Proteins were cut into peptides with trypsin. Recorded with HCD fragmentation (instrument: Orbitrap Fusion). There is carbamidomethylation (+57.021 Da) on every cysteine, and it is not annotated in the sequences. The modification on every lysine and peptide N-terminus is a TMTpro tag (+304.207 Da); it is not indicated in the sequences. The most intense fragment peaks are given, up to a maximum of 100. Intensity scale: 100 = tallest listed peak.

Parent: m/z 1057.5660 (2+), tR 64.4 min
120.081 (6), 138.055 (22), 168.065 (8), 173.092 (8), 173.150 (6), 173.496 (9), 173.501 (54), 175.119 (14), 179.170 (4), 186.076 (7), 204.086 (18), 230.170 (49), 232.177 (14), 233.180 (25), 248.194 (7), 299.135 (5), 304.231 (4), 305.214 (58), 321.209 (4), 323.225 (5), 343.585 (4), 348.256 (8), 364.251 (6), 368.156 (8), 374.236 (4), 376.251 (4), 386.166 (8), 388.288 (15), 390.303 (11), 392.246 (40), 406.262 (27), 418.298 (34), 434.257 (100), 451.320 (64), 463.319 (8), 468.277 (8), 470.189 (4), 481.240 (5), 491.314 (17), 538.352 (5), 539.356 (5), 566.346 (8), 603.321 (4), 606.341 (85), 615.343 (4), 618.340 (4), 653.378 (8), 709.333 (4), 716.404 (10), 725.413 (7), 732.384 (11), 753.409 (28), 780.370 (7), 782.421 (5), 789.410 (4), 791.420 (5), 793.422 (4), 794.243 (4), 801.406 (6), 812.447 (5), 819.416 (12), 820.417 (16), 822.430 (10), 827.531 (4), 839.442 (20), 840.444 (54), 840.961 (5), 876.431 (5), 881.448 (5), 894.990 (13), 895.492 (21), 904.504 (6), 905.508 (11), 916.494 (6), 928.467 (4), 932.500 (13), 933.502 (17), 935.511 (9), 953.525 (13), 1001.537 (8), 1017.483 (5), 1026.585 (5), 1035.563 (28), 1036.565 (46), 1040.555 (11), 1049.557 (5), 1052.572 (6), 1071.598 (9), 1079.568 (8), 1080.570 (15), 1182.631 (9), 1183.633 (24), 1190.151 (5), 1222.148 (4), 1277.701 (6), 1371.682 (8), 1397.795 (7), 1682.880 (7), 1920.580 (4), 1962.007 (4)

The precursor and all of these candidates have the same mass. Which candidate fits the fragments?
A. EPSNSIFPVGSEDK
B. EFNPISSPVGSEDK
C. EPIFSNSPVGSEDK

Answer: A

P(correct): 98%
Peak annotations:
120.081: Imm-F
299.135: internal-PSN
305.214: whole tag
386.166: internal-PSNS
406.262: a1
434.257: b1
451.320: y1
566.346: y2
618.340: b3
732.384: b4
782.421: y4
791.420: a5
801.406: b5-H2O
819.416: b5
839.442: y5
904.504: a6
932.500: b6
1035.563: y7
1079.568: b7
1182.631: y8
1277.701: y9-H2O